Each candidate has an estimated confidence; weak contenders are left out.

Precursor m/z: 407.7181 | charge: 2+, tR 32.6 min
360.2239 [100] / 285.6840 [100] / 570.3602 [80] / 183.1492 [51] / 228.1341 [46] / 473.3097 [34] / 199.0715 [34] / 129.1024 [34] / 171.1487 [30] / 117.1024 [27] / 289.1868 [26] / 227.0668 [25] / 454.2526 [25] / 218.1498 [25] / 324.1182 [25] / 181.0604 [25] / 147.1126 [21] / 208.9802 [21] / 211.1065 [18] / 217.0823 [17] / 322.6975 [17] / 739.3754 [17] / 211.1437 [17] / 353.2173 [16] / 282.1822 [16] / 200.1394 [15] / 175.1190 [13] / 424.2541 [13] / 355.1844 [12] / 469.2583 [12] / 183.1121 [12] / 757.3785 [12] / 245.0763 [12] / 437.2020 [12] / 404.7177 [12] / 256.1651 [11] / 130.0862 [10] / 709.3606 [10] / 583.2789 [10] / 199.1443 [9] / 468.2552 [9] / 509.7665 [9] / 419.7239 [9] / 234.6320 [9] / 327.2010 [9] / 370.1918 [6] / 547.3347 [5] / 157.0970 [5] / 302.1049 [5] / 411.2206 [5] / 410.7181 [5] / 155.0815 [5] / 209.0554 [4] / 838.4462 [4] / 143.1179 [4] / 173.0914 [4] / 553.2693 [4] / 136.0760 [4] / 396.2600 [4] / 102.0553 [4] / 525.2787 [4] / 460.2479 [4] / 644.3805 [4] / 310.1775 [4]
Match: EDPIAAAK (confidence 99%)
Elemental formula: C35H59N9O13 | Error: -1.9 ppm | Explained intensity: 59% | Bond coverage: 6 of 7 | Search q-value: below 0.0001 | Precursor neutral mass: 813.422 Da
Assigned peaks:
360.2239	y4
285.6840	y6++
570.3602	y6
183.1492	int. PI-CO
473.3097	y5
129.1024	y1-H2O
289.1868	y3
227.0668	b2-H2O
218.1498	y2
324.1182	b3-H2O
147.1126	y1
217.0823	a2
211.1437	int. PI
353.2173	int. PIAA
282.1822	int. PIA
200.1394	y2-H2O
424.2541	int. PIAAA
245.0763	b2
437.2020	b4-H2O
256.1651	int. IAA
130.0862	y1-NH3
327.2010	int. IAAA
102.0553	a1

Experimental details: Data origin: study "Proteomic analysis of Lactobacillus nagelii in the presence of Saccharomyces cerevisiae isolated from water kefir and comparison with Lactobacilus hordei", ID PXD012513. Sample conditions: organism: Liquorilactobacillus hordei; strain: TMW 1.1822; material: whole culture cells; treatment: none (single culture); time: 10 hour; medium: water kefir medium. Proteins were proteolysed with trypsin. Instrument: Q Exactive HF; fragmentation: HCD.